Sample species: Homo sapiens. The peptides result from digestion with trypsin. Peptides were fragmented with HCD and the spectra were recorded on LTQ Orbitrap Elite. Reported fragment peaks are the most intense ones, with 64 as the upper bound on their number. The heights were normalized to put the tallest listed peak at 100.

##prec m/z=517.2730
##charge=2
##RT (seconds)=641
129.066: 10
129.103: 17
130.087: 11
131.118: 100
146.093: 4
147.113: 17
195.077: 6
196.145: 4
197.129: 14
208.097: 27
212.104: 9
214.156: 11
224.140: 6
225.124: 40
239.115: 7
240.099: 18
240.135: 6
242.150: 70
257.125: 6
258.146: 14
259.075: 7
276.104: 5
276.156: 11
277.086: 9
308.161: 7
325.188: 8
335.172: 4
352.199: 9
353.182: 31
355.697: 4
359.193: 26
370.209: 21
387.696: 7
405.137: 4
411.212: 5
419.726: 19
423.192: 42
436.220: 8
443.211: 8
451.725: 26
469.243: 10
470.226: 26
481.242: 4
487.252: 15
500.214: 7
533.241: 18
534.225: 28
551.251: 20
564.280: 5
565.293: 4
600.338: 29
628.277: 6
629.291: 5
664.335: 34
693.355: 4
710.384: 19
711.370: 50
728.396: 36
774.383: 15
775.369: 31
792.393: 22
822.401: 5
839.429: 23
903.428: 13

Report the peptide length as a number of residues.
It contains 8 residues.

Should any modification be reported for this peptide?
Yes. Present: oxidation on M6.

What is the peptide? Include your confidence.
LQQLQM[+15.9949]EK
Reliability: confident
Lower-ranked matches: -

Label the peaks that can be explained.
{"y1": 147.11, "y2": 276.16, "y3": 423.19, "y4": 551.25, "y5": 664.34, "y6": 792.39, "b2": 242.15, "b3": 370.21, "y1-H2O": 129.10, "y1-NH3": 130.09, "y2-H2O": 258.15, "y3-CH4SO": 359.19, "y4-CH4SO": 487.25, "y4-H2O": 533.24, "y4-NH3": 534.23, "y5-CH4SO": 600.34, "y6-CH4SO": 728.40, "y6-H2O": 774.38, "y6-NH3": 775.37, "y6-H2O++": 387.70, "y7-NH3": 903.43, "y7-H2O++": 451.73, "b2-H2O": 224.14, "b2-NH3": 225.12, "b3-H2O": 352.20, "b3-NH3": 353.18, "a2": 214.16, "internal-QQ": 257.13, "internal-M[+15.9949]E-H2O": 259.08, "internal-QM[+15.9949]": 276.10, "internal-M[+15.9949]E": 277.09}

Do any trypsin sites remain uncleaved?
No missed sites.

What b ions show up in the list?
b2 and b3.